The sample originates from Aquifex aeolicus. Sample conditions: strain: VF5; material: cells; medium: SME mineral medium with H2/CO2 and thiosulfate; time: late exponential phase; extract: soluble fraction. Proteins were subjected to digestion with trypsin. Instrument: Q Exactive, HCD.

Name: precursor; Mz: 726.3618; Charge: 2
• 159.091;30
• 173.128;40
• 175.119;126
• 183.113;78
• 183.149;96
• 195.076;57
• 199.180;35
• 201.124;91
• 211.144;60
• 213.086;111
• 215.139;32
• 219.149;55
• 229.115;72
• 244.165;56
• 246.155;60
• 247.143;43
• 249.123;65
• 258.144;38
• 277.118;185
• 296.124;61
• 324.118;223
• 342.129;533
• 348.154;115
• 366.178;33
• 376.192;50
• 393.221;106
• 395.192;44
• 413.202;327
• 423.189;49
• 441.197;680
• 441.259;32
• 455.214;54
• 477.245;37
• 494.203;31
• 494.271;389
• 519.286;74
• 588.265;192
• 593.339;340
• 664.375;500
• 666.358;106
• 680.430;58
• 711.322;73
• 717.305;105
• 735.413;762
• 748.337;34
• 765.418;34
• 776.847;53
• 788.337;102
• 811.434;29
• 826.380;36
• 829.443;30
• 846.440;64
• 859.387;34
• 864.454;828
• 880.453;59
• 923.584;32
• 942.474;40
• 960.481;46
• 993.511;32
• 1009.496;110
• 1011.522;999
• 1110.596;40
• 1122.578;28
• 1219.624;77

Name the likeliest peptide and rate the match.
1. (-17.03)-QTEVFEAAVTFAR	almost certain, 99%

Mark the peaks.
ion	m/z
y1	175.12
y2	246.16
y3	393.22
y4	494.27
y5	593.34
y6	664.38
y7	735.41
y8	864.45
y9	1011.52
y10	1110.60
b2	213.09
b3	342.13
b4	441.20
b5	588.27
b6	717.31
b7	788.34
b8	859.39
y4-NH3	477.25
y8-H2O	846.44
y9-H2O	993.51
b2-H2O	195.08
b3-H2O	324.12
b4-H2O	423.19
a4	413.20
int(VT-CO)	173.13
int(VT-H2O)	183.11
int(VT)	201.12
int(VF-CO)	219.15
int(EV)	229.12
int(VF)	247.14
int(TF)	249.12
int(FE)	277.12
int(FEA)	348.15

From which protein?
Tryptophan synthase beta chain 2 (trpB2, O67409), residues 364 to 376.

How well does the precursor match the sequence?
Calculated m/z: 726.3619; error: -0.1 ppm.

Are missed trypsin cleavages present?
None were missed.